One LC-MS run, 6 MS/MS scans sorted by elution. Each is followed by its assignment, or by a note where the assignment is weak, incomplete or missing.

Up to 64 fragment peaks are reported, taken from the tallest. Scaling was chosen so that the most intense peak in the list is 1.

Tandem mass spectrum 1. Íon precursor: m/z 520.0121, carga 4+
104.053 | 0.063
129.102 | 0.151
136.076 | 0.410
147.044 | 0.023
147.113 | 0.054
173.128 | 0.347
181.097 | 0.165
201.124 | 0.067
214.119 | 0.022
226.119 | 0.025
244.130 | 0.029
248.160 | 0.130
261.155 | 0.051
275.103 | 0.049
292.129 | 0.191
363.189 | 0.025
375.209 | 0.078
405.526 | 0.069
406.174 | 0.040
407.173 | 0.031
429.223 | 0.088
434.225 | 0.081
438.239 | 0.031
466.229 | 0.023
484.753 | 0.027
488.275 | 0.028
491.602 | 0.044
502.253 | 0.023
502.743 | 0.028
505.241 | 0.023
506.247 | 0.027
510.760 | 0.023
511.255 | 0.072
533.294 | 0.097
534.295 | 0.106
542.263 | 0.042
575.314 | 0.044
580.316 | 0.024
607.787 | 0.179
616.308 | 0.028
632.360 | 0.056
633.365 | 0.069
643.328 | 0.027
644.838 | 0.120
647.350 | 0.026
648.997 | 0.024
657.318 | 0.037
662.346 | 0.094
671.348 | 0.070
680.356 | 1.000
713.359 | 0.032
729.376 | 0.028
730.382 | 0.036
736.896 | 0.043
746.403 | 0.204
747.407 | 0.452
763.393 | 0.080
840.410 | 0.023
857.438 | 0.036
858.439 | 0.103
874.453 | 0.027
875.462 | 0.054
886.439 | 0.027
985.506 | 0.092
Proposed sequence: MDKLKMQSHDVTSSNINK isolated at M+1
How sure: very strong
Other candidates: -
Intensity explained: 20% | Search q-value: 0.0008
Fragment matches:
104.053: M immonium
129.102: y1-H2O
147.113: y1
244.130: y2-NH3
261.155: y2
405.526: b10(3+)
429.223: b7-H2O(2+)
575.314: y5
607.787: b10(2+)
648.997: y17(3+)
657.318: b11(2+)
662.346: y6
729.376: b6-H2O
730.382: b6-H2O M+1
763.393: y7
857.438: b7-H2O
858.439: b7-H2O M+1

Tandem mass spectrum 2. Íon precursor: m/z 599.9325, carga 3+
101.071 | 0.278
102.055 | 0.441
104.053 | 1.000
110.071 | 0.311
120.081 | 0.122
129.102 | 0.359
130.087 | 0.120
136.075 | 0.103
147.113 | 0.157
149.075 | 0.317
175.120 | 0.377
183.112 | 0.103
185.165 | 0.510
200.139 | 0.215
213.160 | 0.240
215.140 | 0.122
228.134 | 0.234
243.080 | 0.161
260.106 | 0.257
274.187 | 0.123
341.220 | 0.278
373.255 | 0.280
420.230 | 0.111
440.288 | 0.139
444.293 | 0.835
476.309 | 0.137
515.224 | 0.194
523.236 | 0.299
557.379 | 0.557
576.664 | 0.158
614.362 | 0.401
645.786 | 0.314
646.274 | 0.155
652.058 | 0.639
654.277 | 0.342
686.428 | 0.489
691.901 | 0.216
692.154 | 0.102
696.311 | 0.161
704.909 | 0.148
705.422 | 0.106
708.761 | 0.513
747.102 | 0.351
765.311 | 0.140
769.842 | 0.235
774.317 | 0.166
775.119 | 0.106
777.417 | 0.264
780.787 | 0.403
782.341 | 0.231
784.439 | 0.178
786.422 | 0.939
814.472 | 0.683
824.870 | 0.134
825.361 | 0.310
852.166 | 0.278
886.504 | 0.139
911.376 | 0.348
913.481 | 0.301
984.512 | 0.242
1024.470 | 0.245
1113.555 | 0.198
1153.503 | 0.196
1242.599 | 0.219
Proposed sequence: MQFTHEIEQMCC[+71.0371]VK
How sure: moderate
Other candidates: -
Fragment matches:
101.071: Q immonium
102.055: E immonium
104.053: M immonium
110.071: H immonium
120.081: F immonium
129.102: y1-H2O
130.087: y1-NH3
147.113: y1
243.080: b2-NH3
260.106: b2
420.230: y3
515.224: FTHE internal
523.236: y4
645.786: y10(2+)
654.277: y5
696.311: y11(2+)
765.311: y6-NH3
769.842: y12(2+)
774.317: b6
782.341: y6
824.870: y13-H2O(2+)
825.361: y13-NH3(2+)
911.376: y7
1024.470: y8
1153.503: y9

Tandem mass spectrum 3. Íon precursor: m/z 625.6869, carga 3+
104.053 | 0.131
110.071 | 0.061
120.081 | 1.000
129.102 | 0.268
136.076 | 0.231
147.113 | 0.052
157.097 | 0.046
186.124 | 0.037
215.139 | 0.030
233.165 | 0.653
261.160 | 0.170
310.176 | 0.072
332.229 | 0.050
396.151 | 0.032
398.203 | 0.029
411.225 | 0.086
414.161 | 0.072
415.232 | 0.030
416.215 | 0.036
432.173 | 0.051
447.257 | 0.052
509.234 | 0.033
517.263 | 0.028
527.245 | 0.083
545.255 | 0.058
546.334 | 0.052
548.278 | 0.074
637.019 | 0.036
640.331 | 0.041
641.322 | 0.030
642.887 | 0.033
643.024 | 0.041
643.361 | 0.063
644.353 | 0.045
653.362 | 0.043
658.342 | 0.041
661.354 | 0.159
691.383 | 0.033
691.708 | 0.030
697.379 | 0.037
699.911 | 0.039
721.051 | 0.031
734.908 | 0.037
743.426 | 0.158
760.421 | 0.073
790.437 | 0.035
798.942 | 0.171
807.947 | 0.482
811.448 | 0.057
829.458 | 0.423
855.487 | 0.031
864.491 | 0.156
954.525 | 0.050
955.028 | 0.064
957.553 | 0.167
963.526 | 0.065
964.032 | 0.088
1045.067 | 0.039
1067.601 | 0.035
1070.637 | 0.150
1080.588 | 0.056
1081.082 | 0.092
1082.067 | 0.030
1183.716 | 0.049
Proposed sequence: FLESNTLLKPAIHTYK
How sure: very strong
Other candidates: -
Intensity explained: 72% | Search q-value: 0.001 | Peptide ends: one end was not made by the enzyme
Fragment matches:
110.071: H immonium
120.081: F immonium
129.102: y1-H2O
136.076: Y immonium
147.113: y1
215.139: TL internal
233.165: a2
261.160: b2
310.176: y2
411.225: y3
415.232: y7(2+)
416.215: SNTL internal
432.173: ESNT internal
548.278: y4
642.887: y11(2+)
643.361: y5-H2O
699.911: y12(2+)
734.908: y13-NH3(2+)
743.426: y13(2+)
798.942: y14-H2O(2+)
807.947: y14(2+)
811.448: y7-H2O
829.458: y7
855.487: y15-H2O(2+)
864.491: y15(2+)
957.553: y8
1070.637: y9
1183.716: y10

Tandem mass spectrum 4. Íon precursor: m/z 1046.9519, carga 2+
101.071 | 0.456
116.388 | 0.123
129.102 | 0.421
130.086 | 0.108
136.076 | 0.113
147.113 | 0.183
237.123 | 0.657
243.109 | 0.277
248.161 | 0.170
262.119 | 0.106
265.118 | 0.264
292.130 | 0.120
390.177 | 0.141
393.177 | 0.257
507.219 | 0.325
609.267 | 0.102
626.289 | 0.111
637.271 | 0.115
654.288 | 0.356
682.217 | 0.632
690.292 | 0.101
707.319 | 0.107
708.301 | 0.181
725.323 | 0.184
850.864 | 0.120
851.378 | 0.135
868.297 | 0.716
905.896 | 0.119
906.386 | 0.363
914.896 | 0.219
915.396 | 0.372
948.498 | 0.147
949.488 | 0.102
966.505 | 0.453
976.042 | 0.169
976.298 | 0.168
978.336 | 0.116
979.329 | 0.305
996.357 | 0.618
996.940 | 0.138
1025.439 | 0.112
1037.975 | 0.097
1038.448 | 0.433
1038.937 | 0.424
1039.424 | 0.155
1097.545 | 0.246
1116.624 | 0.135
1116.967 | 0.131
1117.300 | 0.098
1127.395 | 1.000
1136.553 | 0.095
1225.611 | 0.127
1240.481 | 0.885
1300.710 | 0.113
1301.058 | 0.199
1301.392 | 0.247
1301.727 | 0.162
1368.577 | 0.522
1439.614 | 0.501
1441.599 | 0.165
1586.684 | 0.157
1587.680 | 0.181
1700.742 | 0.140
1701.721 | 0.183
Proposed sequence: TYQNFAKLMQW[+15.9949]CDDCT[-18.0106]K
How sure: strong
Other candidates: -
Intensity explained: 69%
Fragment matches:
101.071: Q immonium
129.102: y1-H2O
130.086: y1-NH3
136.076: Y immonium
147.113: y1
237.123: a2
243.109: QN internal
262.119: NF internal
265.118: b2
292.130: YQ internal
390.177: QNF internal
393.177: b3
507.219: b4
654.288: b5
707.319: b6-H2O
708.301: b6-NH3
725.323: b6
850.864: y14(2+)
868.297: y7
905.896: y15-H2O(2+)
906.386: y15-NH3(2+)
914.896: y15(2+)
915.396: y15(2+) M+1
948.498: b8-H2O
966.505: b8
979.329: y8-NH3
996.357: y8
1097.545: b9
1127.395: y9
1225.611: b10
1240.481: y10
1368.577: y11
1439.614: y12
1586.684: y13
1587.680: y13 M+1

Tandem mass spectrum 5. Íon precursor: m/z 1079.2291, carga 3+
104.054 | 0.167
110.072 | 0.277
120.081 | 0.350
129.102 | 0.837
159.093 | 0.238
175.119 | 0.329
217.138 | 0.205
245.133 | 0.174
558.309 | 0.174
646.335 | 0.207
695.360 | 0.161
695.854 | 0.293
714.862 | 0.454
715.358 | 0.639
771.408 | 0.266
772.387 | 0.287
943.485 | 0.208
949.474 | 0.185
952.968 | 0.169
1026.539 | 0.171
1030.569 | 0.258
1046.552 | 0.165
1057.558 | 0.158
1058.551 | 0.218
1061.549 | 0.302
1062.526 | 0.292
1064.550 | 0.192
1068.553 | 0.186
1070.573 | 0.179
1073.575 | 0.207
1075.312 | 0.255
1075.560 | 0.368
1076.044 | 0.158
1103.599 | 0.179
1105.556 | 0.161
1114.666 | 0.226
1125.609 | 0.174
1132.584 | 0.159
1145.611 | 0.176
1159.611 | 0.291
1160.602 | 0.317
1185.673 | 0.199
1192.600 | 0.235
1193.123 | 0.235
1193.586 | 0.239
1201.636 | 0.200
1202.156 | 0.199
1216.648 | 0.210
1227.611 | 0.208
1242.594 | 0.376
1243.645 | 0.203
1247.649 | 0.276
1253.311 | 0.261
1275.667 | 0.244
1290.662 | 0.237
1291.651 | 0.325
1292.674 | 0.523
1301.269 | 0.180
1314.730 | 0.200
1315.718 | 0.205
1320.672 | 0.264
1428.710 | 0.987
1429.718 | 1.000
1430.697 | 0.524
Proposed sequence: VGIGSSVGEYPLM[+15.9949]VTSVLPGEDGSTVVAGNAVR isolated at M+2
How sure: weak
Other candidates: -
Fragment matches:
104.054: M immonium
129.102: a2
175.119: y1
714.862: y15(2+)
715.358: y15(2+) M+1
771.408: y16(2+)
949.474: b10
1030.569: y11
1145.611: y12
1159.611: b12
1428.710: y15
1429.718: y15 M+1

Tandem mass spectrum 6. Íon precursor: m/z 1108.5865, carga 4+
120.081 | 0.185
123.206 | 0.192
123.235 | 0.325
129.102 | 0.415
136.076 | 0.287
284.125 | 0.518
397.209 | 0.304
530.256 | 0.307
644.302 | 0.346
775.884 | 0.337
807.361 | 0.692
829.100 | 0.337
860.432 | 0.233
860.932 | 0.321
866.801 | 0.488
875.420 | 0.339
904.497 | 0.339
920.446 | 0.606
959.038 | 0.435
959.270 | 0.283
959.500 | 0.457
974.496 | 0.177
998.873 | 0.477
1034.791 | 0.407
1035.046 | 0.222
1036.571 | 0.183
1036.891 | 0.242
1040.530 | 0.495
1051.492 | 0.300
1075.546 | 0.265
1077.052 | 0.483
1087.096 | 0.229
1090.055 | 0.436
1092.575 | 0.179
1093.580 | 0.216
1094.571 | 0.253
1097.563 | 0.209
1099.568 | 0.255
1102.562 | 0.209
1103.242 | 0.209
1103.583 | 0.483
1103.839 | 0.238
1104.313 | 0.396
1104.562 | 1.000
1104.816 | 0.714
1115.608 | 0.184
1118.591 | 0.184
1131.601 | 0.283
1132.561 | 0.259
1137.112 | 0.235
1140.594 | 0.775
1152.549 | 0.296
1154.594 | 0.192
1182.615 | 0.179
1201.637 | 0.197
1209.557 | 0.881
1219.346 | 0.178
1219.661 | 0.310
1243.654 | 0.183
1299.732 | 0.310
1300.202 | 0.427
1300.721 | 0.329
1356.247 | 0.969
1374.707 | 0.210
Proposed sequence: TLSVKAMAGTLHAQFARIQFTPDLLPADLLGTMIYNPEER isolated at M+2
How sure: moderate
Other candidates: -
Fragment matches:
120.081: F immonium
136.076: Y immonium
284.125: PAD internal
397.209: LPAD internal
530.256: y4
644.302: y5
775.884: y13(2+)
807.361: y6
829.100: b23(3+)
866.801: b24(3+)
904.497: b25(3+)
920.446: y7
998.873: b28(3+)
1036.571: b29(3+)
1051.492: y8
1103.583: parent-H2O(4+)
1103.839: parent-NH3(4+)
1137.112: b21(2+)
1152.549: y9
1209.557: y10
1356.247: b25(2+)

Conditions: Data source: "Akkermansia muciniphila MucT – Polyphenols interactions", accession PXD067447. The origin of the sample is Akkermansia muciniphila ATCC BAA-835. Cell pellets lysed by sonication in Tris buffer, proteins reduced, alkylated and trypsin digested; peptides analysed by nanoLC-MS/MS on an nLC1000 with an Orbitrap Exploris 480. The sample: strain: MucT (ATCC BAA-835); material: cells; medium: basal medium; treatment: vehicle control; time: 21 h. Protease used: trypsin. The instrument in this experiment was Orbitrap Exploris 480; ions were fragmented by HCD.